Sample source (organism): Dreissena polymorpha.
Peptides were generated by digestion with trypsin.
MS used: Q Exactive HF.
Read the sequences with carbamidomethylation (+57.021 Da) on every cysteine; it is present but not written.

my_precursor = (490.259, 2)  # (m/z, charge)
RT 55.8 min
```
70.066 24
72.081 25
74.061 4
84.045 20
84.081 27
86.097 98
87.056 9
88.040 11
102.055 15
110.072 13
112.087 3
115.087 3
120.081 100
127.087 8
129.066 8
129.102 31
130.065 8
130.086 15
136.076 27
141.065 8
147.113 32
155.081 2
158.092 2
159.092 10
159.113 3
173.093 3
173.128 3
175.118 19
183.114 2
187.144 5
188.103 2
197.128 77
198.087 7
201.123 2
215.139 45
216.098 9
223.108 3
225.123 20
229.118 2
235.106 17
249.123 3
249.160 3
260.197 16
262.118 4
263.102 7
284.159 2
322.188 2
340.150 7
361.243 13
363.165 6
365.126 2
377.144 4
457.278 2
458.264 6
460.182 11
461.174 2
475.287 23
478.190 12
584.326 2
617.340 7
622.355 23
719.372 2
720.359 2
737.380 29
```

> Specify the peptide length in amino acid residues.
Residues: 8.

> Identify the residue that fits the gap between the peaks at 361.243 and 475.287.
Gap: 114.044 | Match: asparagine (N) | Residue mass: 114.043

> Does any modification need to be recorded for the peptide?
No modifications to list.

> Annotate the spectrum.
74.06  Imm-T
84.05  Imm-E-H2O
84.08  Imm-K-NH3
86.10  Imm-L/I
87.06  Imm-N
88.04  Imm-D
102.06  a1
120.08  Imm-F
129.10  y1-H2O
130.09  y1-NH3
147.11  y1
188.10  internal-NT-CO
198.09  internal-NT-H2O
201.12  internal-LD-CO
215.14  a2
216.10  internal-NT
225.12  b2-H2O
229.12  internal-LD
235.11  internal-DF-CO
260.20  y2
262.12  internal-FN
263.10  internal-DF
340.15  b3-H2O
361.24  y3
363.17  internal-FNT
377.14  internal-DFN
457.28  y4-H2O
458.26  y4-NH3
475.29  y4
478.19  internal-DFNT
622.36  y5
719.37  y6-H2O
720.36  y6-NH3
737.38  y6

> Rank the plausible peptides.
- ELDFNTLK, high, 99%

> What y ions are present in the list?
y1, y2, y3, y4, y5 and y6.